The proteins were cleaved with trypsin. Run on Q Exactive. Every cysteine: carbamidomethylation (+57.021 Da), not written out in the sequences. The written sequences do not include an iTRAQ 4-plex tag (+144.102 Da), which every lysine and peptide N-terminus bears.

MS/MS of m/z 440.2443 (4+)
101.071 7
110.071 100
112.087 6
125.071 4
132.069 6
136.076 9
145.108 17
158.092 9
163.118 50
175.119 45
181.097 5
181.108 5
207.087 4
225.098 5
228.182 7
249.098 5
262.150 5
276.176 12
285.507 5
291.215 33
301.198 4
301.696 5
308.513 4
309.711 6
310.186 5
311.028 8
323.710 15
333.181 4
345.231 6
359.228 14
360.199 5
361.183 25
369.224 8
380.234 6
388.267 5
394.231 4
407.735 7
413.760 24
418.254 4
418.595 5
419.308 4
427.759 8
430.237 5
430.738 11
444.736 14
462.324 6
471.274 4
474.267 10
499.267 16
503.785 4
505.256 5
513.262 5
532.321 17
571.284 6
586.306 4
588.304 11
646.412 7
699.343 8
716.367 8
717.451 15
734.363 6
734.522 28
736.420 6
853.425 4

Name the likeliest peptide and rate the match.
KTQAHSTQNLGER
ID confidence: very high
Not ruled out: none

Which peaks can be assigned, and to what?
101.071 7 imm(Q)
110.071 100 imm(H)
112.087 6 imm(R-NH3)
125.071 4 unassigned
132.069 6 unassigned
136.076 9 unassigned
145.108 17 tag ion
158.092 9 y1-NH3
163.118 50 unassigned
175.119 45 y1
181.097 5 y3++
181.108 5 unassigned
207.087 4 int. HS-H2O
225.098 5 int. HS
228.182 7 unassigned
249.098 5 unassigned
262.150 5 unassigned
276.176 12 unassigned
285.507 5 b5+++
291.215 33 unassigned
301.198 4 unassigned
301.696 5 unassigned
308.513 4 unassigned
309.711 6 unassigned
310.186 5 unassigned
311.028 8 unassigned
323.710 15 b3++
333.181 4 unassigned
345.231 6 unassigned
359.228 14 b4++
360.199 5 unassigned
361.183 25 y3
369.224 8 unassigned
380.234 6 unassigned
388.267 5 unassigned
394.231 4 unassigned
407.735 7 unassigned
413.760 24 unassigned
418.254 4 unassigned
418.595 5 unassigned
419.308 4 unassigned
427.759 8 b5++
430.237 5 unassigned
430.738 11 unassigned
444.736 14 unassigned
462.324 6 unassigned
471.274 4 b6++
474.267 10 y4
499.267 16 unassigned
503.785 4 unassigned
505.256 5 unassigned
513.262 5 unassigned
532.321 17 unassigned
571.284 6 y5-NH3
586.306 4 unassigned
588.304 11 y5
646.412 7 b3
699.343 8 y6-NH3
716.367 8 y6
717.451 15 b4
734.363 6 unassigned
734.522 28 unassigned
736.420 6 unassigned
853.425 4 unassigned

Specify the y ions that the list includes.
y1, y3, y4, y5 and y6.

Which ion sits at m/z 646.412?
m/z: 646.412 | Ion: b3 | Description: the first 3 residues (KTQ), charge 1+